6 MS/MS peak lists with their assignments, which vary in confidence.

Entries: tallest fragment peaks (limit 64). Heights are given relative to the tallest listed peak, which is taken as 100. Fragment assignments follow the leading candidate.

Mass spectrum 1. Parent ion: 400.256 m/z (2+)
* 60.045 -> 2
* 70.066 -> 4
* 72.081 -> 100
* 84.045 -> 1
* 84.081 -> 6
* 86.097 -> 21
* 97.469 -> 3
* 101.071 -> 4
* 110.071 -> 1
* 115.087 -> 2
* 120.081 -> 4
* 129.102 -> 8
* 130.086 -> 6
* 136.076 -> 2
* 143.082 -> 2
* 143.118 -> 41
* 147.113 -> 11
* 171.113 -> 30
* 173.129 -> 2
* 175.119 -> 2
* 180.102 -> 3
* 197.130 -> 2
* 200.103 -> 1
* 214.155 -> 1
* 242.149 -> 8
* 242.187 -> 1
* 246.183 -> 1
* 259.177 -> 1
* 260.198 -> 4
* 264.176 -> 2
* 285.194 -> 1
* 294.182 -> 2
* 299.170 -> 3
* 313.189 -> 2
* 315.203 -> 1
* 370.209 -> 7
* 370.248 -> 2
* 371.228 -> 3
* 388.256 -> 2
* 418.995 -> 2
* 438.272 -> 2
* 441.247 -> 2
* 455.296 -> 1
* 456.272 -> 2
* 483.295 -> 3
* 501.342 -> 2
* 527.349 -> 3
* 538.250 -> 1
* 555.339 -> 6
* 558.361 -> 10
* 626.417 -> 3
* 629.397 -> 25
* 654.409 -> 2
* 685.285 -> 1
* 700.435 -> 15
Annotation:
147.113 y1 +K
260.198 y2 +I
388.256 y3 +Q
501.342 y4 +L
558.361 y5 +G
629.397 y6 +A
315.203 y6²⁺
700.435 y7 +A
171.113 b2 +VA
242.149 b3 +A
299.170 b4 +G
129.102 y1-H2O
130.086 y1-NH3
242.187 y2-H2O
370.248 y3-H2O
371.228 y3-NH3
143.118 a2
214.155 a3
115.087 internal-AA-CO
143.082 internal-AA
200.103 internal-AAG
313.189 internal-AAGL
370.209 internal-AGLQ
72.081 V immonium
84.045 Q-NH3 immonium
84.081 K-NH3 immonium
86.097 L/I immonium
101.071 Q immonium
Assignment: VAAGLQIK (high, 90%)
Modified residues: none; Molecular formula: C36H66N10O10; Order not fixed by the main ion series: none

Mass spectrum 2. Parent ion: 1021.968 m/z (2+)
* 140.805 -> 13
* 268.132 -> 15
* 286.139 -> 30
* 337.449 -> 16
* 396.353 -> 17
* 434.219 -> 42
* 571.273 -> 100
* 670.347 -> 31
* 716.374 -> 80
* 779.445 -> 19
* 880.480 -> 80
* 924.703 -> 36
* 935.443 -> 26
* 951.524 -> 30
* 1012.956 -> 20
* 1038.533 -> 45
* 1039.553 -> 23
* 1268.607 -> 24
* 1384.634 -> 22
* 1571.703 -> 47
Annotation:
434.219 y3 +C[+57.0215]VR
571.273 y4 +H
670.347 y5 +V
880.480 y7 +PL
951.524 y8 +A
1268.607 y11 +DDS
1571.703 y14 +STD
935.443 y17²⁺ +IGQ
286.139 b3 +GDI
268.132 b3-H2O
1012.956 parent-NH3²⁺
Assignment: GDIGQSTDDDSAPLVHC[+57.0215]VR via the M+1 peak (very high, 99%)
Modified residues: carbamidomethylation on C17; Molecular formula: C82H132N26O33S; Order not fixed by the main ion series: G1-D2, G4-Q5, S6-D8, D9-S11, P13-L14, C17-R19

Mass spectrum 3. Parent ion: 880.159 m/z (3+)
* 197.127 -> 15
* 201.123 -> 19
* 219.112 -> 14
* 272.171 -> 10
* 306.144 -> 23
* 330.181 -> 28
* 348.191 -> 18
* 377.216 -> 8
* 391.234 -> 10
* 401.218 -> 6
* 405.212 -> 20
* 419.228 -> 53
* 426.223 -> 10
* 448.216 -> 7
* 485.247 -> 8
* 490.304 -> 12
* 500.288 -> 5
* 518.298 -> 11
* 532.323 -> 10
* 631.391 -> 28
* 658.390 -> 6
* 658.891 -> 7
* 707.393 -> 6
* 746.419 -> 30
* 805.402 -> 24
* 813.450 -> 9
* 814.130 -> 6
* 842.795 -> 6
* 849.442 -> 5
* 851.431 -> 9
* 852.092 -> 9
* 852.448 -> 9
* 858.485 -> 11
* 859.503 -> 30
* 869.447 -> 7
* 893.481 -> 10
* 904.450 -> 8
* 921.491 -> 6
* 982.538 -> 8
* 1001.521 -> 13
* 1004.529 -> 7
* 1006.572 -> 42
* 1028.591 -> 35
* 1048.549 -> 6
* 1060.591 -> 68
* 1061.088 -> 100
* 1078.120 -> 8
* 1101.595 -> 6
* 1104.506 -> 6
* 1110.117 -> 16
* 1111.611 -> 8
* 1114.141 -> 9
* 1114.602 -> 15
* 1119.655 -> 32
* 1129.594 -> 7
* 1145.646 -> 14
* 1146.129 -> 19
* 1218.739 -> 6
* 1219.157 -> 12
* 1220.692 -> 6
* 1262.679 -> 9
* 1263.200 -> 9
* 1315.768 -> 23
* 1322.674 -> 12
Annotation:
272.171 y2 +PR
532.323 y4 +FL
631.391 y5 +V
746.419 y6 +D
859.503 y7 +L
1006.572 y8 +F
1119.655 y9 +I
1315.768 y11 +PV
658.390 y11²⁺
1060.591 y17²⁺
1110.117 y18²⁺ +V
1145.646 y19²⁺ +A
1262.679 y21²⁺ +SF
201.123 b2 +LS
348.191 b3 +F
419.228 b4 +A
518.298 b5 +V
1322.674 b11
1028.591 y17-CH4SO²⁺
1078.120 y18-CH4SO²⁺
1101.595 y18-NH3²⁺
330.181 b3-H2O
401.218 b4-H2O
500.288 b5-H2O
391.234 a4
490.304 a5
858.485 parent-CH4SO³⁺
197.127 internal-VP
219.112 internal-FA
306.144 internal-SFA
405.212 internal-SFAV
805.402 internal-PFREM[+15.9949]K
658.891 y11²⁺ isotope
1061.088 y17²⁺ isotope
1146.129 y19²⁺ isotope
1263.200 y21²⁺ isotope
Assignment: LSFAVPFREM[+15.9949]KPVIFLDVFLPR via the M+1 peak (very high, 99%)
Modified residues: oxidation on M10; Molecular formula: C128H197N29O29S; Order not fixed by the main ion series: P6-K11, P12-V13, F19-L20, P21-R22

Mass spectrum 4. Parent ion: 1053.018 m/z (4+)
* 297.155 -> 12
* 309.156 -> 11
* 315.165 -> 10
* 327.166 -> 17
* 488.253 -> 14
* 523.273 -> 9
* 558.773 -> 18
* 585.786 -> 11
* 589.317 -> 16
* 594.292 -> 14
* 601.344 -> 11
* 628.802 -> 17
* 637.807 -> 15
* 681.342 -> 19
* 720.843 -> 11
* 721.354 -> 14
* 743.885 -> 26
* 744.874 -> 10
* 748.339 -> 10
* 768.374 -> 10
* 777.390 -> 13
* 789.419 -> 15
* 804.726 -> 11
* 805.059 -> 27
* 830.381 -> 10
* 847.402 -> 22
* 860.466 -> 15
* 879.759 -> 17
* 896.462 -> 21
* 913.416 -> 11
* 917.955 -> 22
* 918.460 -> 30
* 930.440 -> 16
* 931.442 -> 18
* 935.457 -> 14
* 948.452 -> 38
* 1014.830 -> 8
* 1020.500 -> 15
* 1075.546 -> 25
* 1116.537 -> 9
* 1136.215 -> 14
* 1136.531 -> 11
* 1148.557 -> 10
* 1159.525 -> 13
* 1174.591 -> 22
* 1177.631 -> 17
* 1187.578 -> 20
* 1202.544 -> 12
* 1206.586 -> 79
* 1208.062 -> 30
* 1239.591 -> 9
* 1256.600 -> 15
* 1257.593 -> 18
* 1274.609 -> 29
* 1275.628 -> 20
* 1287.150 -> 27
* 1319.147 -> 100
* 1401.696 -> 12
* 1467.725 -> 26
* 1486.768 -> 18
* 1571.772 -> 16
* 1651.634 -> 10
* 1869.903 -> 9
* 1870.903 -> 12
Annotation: -
Assignment: unassigned

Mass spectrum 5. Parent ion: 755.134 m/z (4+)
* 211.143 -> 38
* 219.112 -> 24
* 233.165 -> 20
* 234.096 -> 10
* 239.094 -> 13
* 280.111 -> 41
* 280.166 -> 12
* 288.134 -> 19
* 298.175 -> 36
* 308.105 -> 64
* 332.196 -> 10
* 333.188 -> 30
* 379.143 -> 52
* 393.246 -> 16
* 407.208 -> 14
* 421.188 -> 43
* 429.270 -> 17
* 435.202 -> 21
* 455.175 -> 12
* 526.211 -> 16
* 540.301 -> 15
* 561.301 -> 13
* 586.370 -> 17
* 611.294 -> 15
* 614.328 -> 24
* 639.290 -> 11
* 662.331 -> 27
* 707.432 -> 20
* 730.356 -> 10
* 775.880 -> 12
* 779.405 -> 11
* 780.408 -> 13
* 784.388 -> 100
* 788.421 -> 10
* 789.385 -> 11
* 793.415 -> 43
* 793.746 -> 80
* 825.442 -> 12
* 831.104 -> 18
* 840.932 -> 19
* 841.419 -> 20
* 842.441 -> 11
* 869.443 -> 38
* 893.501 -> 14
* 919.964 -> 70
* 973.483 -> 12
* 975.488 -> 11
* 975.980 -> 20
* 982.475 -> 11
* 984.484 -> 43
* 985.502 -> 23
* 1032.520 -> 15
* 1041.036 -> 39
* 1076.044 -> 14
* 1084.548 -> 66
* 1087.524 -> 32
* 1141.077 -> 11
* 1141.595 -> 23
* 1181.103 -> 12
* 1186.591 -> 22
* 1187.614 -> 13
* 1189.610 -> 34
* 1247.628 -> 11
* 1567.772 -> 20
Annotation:
333.188 y3 +SAR
561.301 y5 +LD
779.405 y7 +FA
973.483 y9 +GH
1087.524 y10 +N
1186.591 y11 +V
662.331 y12²⁺ +H
1567.772 y14 +PF
784.388 y14²⁺
840.932 y15²⁺ +L
869.443 y16²⁺ +G
919.964 y17²⁺ +T
984.484 y18²⁺ +E
1041.036 y19²⁺ +L
1084.548 y20²⁺ +S
1141.077 y21²⁺ +L
1189.610 y22²⁺ +P
793.415 y22³⁺
831.104 y23³⁺ +L
219.112 b2 +AF
379.143 b3 +C[+57.0215]
526.211 b4 +F
639.290 b5 +L
614.328 y6-H2O
775.880 y14-NH3²⁺
975.488 y18-H2O²⁺
975.980 y18-NH3²⁺
1032.520 y19-NH3²⁺
1076.044 y20-NH3²⁺
1181.103 y22-NH3²⁺
611.294 a5
211.143 internal-LP
280.111 internal-FC[+57.0215]-CO
280.166 internal-PLS-H2O
298.175 internal-PLS
308.105 internal-FC[+57.0215]
332.196 internal-FAL
421.188 internal-C[+57.0215]FL
455.175 internal-FC[+57.0215]F
540.301 internal-PLSLE
780.408 y7 isotope
793.746 y22³⁺ isotope
841.419 y15²⁺ isotope
1141.595 y21²⁺ isotope
1187.614 y11 isotope
Assignment: AFC[+57.0215]FLPLSLETGLPFHVNGHFALDSAR via the M+1 peak (very high, 99%)
Modified residues: carbamidomethylation on C3; Molecular formula: C140H206N36O37S; Order not fixed by the main ion series: A1-F2, P14-F15, G19-H20, F21-A22, L23-D24, S25-R27

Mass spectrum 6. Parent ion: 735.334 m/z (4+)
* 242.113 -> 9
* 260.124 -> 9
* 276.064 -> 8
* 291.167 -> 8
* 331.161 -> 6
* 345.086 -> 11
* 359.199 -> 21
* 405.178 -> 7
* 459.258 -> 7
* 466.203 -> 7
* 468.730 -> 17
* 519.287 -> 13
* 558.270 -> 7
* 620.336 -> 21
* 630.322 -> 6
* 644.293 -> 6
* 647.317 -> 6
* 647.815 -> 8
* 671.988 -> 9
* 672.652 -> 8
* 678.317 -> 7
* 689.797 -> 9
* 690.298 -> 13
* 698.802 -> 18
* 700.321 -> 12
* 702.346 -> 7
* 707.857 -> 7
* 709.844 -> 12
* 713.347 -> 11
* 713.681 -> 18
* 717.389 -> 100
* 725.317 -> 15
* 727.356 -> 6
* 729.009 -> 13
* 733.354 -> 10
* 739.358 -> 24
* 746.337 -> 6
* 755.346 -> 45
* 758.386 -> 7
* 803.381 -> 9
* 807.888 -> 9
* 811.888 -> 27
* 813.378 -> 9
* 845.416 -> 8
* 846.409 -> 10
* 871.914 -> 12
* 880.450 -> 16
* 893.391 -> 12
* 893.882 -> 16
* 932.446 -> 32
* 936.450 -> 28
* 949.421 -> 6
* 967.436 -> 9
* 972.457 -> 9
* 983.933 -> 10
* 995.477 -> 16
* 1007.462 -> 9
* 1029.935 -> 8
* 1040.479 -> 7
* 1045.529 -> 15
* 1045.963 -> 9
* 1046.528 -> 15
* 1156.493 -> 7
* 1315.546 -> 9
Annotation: -
Assignment: no reliable match

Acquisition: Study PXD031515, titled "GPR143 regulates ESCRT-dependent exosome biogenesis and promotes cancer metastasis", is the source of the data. Species of origin: Homo sapiens. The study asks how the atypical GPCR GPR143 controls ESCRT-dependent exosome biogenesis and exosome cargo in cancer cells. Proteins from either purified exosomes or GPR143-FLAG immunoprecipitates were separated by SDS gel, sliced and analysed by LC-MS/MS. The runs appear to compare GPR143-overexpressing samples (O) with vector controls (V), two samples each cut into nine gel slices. Measurements were performed with Q Exactive as the instrument.